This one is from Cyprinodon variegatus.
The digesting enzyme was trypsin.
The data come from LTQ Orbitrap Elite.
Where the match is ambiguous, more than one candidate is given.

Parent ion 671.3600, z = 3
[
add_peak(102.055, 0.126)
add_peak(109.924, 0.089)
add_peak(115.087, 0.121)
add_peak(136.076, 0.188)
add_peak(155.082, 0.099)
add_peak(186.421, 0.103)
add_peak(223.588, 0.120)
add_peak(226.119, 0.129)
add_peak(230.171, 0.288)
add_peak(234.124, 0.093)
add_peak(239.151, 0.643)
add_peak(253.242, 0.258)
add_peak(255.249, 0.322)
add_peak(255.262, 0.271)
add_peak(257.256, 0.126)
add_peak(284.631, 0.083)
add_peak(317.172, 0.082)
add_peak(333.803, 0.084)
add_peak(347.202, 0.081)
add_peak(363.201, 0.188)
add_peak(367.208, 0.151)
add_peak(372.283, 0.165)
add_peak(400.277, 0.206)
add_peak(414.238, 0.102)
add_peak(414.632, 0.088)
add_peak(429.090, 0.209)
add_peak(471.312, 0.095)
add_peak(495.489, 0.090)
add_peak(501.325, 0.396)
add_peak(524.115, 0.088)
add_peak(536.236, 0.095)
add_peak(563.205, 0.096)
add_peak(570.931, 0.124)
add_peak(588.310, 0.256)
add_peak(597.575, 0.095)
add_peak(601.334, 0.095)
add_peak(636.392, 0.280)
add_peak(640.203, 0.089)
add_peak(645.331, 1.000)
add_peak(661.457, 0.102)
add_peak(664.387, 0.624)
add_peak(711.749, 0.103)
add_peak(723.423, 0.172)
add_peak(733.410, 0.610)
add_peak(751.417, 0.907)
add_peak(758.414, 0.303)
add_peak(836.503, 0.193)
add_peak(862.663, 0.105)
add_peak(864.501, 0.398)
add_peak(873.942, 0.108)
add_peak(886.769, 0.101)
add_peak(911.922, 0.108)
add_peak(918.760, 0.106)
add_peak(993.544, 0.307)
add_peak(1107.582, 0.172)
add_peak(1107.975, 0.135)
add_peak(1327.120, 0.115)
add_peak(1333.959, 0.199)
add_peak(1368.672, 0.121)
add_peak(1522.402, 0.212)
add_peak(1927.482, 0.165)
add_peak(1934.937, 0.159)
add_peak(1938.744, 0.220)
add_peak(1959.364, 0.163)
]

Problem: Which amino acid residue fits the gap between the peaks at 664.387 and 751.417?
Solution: The observed gap, 87.030, agrees with the residue mass of serine (S), 87.032.

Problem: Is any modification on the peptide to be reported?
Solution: Yes, the peptide has a TMT 6/10/11-plex tag on the N-terminus.

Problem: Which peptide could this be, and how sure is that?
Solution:
1) [TMT6plex]-GITYSLENFLGPQTSR (99%)

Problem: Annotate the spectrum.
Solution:
645.331: y6
751.417: b5
664.387: b4
733.410: b5-H2O
864.501: b6
501.325: b3
993.544: b7
758.414: y7
230.171: whole tag
636.392: a4
588.310: y5
400.277: b2
836.503: a6
136.076: Imm-Y
363.201: y3
1107.582: b8
723.423: a5
372.283: a2
226.119: internal PQ
102.055: Imm-E
155.082: internal GP

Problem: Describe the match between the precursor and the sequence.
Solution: Calc. m/z 671.3599, error +0.2 ppm.